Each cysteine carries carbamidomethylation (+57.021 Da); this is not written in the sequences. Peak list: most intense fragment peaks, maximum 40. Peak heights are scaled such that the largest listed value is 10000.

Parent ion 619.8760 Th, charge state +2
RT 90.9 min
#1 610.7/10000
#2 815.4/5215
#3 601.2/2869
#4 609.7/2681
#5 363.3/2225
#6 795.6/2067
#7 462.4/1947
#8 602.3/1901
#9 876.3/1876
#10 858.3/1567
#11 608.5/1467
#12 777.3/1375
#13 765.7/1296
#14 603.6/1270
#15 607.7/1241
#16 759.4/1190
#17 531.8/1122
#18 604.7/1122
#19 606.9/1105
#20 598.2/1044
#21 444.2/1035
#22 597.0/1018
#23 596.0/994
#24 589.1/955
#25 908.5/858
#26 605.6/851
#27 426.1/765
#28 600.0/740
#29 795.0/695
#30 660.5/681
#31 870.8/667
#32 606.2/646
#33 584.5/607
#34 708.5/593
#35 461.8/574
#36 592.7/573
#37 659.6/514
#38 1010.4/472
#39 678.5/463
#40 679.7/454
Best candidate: TGTAISFVVPLK(+6.02)
ID confidence: 99%
Modified residues: a heavy SILAC label on K12
Calculated monoisotopic mass: 1237.7378 Da
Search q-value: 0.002
Taxon: Saccharomyces cerevisiae
Neutral mass: 1237.737 Da
Stretches of unproven order: T1-A4, P10-K12
Annotation:
363.3	y3
426.1	b5-H2O
444.2	b5
462.4	y4
610.7	precursor-H2O^2
678.5	b7
708.5	y6
759.4	b8-H2O
777.3	b8
795.6	y7
858.3	b9-H2O
876.3	b9
908.5	y8

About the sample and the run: The sample originates from Saccharomyces cerevisiae. Sample details: material: daughter cells; treatment: alpha-factor synchronization; time: one cell cycle after G1 release; fraction: fraction 23. Protease for the digest: trypsin. Acquired on LTQ Orbitrap. Expect fragment mass errors of up to 0.5 m/z.